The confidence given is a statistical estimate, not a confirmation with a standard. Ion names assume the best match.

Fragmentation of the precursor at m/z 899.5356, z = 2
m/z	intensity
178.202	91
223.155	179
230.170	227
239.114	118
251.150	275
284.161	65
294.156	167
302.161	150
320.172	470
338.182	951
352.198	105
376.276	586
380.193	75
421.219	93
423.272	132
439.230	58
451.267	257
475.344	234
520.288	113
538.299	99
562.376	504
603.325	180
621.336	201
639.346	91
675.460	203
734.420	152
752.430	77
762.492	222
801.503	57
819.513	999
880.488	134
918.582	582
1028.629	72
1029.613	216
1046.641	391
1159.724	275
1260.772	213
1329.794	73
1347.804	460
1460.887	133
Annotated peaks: 376.276 [y1+ +K[TMT6plex]]; 475.344 [y2+ +V]; 562.376 [y3+ +S]; 675.460 [y4+ +L]; 762.492 [y5+ +S]; 819.513 [y6+ +G]; 918.582 [y7+ +V]; 1046.641 [y8+ +Q]; 1159.724 [y9+ +L]; 1260.772 [y10+ +T]; 1347.804 [y11+ +S]; 1460.887 [y12+ +L]; 338.182 [b3+ +VTH]; 451.267 [b4+ +L]; 538.299 [b5+ +S]; 639.346 [b6+ +T]; 752.430 [b7+ +L]; 880.488 [b8+ +Q]; 801.503 [y6-H2O+]; 1028.629 [y8-H2O+]; 1029.613 [y8-NH3+]; 1329.794 [y11-H2O+]; 320.172 [b3-H2O+]; 520.288 [b5-H2O+]; 621.336 [b6-H2O+]; 734.420 [b7-H2O+]; 423.272 [a4+]; 223.155 [internal-HL-CO]; 239.114 [internal-TH]; 251.150 [internal-HL]; 352.198 [internal-THL]; 439.230 [internal-THLS]; 230.170 [cleaved tag]
Candidates:
#1 VTHLSTLQVGSLSVK[TMT6plex] - very high
Monoisotopic mass: 1797.0563 Da
Cleavages seen: 12 of 14
Protein match: Hydroxyacylglutathione hydrolase, mitochondrial (Hagh, Q99KB8)
Observed mass: 1797.057 Da

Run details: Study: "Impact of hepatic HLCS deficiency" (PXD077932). The biological source of the sample is Mus musculus. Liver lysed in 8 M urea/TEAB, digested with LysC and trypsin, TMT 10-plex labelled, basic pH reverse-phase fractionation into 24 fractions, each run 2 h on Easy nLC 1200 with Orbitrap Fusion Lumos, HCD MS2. Experimental condition: run type: fraction series; material: liver; genotype: Hlcs floxed; time: 24 h fasted; tmt mix: eGFP-injected control and iCre-injected Hlcs liver knockout; fraction: 7. The protease here was trypsin. Spectra were recorded on Orbitrap Fusion Lumos using HCD fragmentation.